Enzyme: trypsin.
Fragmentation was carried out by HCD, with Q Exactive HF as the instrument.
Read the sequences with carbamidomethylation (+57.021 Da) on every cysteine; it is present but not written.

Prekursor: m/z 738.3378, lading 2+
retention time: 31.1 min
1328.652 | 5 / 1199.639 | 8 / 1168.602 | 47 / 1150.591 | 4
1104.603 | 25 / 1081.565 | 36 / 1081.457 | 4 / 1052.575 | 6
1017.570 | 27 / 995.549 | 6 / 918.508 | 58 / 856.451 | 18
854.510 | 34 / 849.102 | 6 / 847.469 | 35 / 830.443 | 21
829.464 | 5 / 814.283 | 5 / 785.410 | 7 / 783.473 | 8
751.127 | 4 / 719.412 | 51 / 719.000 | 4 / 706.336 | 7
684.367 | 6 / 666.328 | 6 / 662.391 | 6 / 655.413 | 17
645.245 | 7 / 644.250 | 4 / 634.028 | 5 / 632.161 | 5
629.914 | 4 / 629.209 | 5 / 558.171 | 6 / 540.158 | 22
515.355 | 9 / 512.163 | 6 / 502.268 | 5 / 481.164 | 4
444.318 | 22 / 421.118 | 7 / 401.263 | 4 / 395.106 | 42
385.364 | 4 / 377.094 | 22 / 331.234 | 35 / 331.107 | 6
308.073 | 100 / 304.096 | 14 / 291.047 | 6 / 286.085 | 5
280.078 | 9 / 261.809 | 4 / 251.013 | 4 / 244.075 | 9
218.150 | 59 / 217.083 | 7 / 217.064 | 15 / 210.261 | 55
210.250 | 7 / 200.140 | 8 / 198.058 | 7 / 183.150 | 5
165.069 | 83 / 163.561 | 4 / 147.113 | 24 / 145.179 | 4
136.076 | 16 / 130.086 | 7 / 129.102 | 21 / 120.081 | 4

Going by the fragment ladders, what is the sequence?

At charge 2+, a precursor m/z of 738.3378 gives a neutral mass of 1474.661 Da.

y ions: C-terminus first, starting mass water plus a proton (19.018):
y1 147.113: +128.095 = K
y2 218.150: +71.037 = A
y3 331.234: +113.084 = L/I
y4 444.318: +113.084 = L/I
y5 515.355: +71.037 = A
y6 662.391: +147.036 = M(+15.99)
y7 719.412: +57.021 = G
y8 847.469: +128.057 = Q
y9 918.508: +71.039 = A
y10 1081.565: +163.057 = Y
y11 1168.602: +87.037 = S
The last y ion falls 307.07 short of MH+, which corresponds to perhaps C(+57.02) + M(+15.99) (order unknown)

b series, N-terminal end first, starting from the mass of a proton (1.007):
b2 308.073: +307.066 = perhaps C(+57.02) + M(+15.99) (order unknown)
b3 395.106: +87.033 = S
b4 558.171: +163.065 = Y
b5 629.209: +71.038 = A
b7 814.283: +185.074 = perhaps A + N, or G + Q (order unknown)

Together the steps give (307.066 Da)SYAQGM[+15.9949]ALLAK, with each open stretch written as its mass. L = Leu or Ile.

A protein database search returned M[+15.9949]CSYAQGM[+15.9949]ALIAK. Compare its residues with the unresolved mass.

The gap of 307.066 is M[+15.9949]C[+57.0215], calculated 307.066.
Its calculated mass is 1474.662 Da, and the precursor gives 1474.661.

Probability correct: 99%
Ions assigned: b2 = 308.07; y2 = 218.15; y9 = 918.51; y7 = 719.41; y11 = 1168.60; b3 = 395.11; y10 = 1081.57; y8 = 847.47; y3 = 331.23; y9-64 = 854.51; y10-64 = 1017.57; y11-64 = 1104.60; y1 = 147.11; b3-18 = 377.09; b4-18 = 540.16; y4 = 444.32; y1-18 = 129.10; y8-17 = 830.44; y7-64 = 655.41; immonium Y = 136.08; b2-64 = 244.08; y5 = 515.36; a2 = 280.08; y8-64 = 783.47; y2-18 = 200.14; y1-17 = 130.09; prec-64^2 = 706.34; b3-64 = 331.11; y6 = 662.39; b4 = 558.17; b5 = 629.21; b7 = 814.28; y11-18 = 1150.59